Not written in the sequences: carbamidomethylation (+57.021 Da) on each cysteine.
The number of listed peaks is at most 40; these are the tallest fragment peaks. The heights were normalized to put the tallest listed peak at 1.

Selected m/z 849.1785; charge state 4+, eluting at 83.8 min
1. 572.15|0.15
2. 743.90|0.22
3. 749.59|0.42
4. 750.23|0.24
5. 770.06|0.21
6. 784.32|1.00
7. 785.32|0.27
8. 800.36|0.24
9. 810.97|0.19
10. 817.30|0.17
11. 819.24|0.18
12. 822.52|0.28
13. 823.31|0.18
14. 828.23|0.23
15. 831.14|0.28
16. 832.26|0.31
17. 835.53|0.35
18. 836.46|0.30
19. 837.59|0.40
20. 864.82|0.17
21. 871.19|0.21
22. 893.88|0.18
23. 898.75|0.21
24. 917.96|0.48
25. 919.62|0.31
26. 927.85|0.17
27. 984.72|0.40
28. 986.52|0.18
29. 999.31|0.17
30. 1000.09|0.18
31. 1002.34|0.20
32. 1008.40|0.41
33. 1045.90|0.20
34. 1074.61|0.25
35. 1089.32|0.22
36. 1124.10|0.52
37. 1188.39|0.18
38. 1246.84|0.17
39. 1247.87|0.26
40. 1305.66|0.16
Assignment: RVPDGLPSALEQLYLEHNN[Deamidated]VYTVPDSYFR (prob. 20%) / RVPDGLPSALEQLYLEHN[Deamidated]NVYTVPDSYFR (prob. 15%) / something else (prob. 65%)
The peaks do not settle the modification site.
Measured neutral mass: 3392.685 Da
Peak identities (first sequence): 572.15 y4, 784.32 y6, 785.32 y6 isotope, 822.52 b8, 919.62 y23^3, 927.85 y15^2, 984.72 y8, 1074.61 b19^2, 1124.10 b20^2, 1246.84 y10 or b12-NH3, 1305.66 b23^2

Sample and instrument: Protease: trypsin. MS2 fragmentation method: CID. Fragment m/z values are accurate only to about 0.5.